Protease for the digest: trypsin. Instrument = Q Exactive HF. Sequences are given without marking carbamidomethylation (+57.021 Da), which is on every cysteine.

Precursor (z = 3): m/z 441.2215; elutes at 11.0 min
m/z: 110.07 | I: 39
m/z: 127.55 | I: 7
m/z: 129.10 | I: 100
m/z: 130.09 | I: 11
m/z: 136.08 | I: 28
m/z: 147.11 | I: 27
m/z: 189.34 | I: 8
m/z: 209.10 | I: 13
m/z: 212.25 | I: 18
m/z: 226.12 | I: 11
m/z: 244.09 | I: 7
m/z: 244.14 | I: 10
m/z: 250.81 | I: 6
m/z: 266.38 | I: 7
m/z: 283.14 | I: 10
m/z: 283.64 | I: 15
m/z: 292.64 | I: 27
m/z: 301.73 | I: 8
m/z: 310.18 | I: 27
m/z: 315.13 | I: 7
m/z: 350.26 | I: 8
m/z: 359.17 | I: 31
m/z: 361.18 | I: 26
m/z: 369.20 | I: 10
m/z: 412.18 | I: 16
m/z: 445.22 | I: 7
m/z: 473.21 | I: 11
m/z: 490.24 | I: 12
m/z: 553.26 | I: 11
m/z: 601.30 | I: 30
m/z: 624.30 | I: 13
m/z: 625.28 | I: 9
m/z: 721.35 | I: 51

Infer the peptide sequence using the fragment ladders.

For precursor m/z 441.2215 and charge 3+: neutral mass 1320.643 Da.

y series, read from the C-terminus, beginning at water plus a proton (19.018):
y1 147.11: +128.09 = K
y2 310.18: +163.07 = Y
y4 553.26: +243.08 = possibly D + Q, or E + N (order not shown)
y5 624.30: +71.04 = A
y6 721.35: +97.05 = P
Step from the final y ion to the whole peptide (MH+): 600.30 = a gap, left open

In the b series, reading runs from the N-terminus and begins at a proton (1.007):
b2 244.14: +243.13 = possibly D + K, or R + S (order not shown)
b3 359.17: +115.03 = D
b4 473.21: +114.04 = N
b5 601.30: +128.09 = K

These steps get as far as <243.13>DNKPA<243.08>YK, leaving the gaps open.

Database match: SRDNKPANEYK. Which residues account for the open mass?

243.13 = SR (calculated 243.133)
243.08 = NE (calculated 243.086)
Peptide mass: 1320.642 Da (calculated).

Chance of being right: 0.99
Ions assigned:
- y1-H2O, 129.10
- y6, 721.35
- b3, 359.17
- b5, 601.30
- Imm-Y, 136.08
- y2, 310.18
- b5-NH3++, 292.64
- y1, 147.11
- y6++, 361.18
- internal PANE, 412.18
- y5, 624.30
- y4, 553.26
- b4, 473.21
- y1-NH3, 130.09
- b2, 244.14
- internal PAN, 283.14
- internal NE, 244.09
- a4, 445.22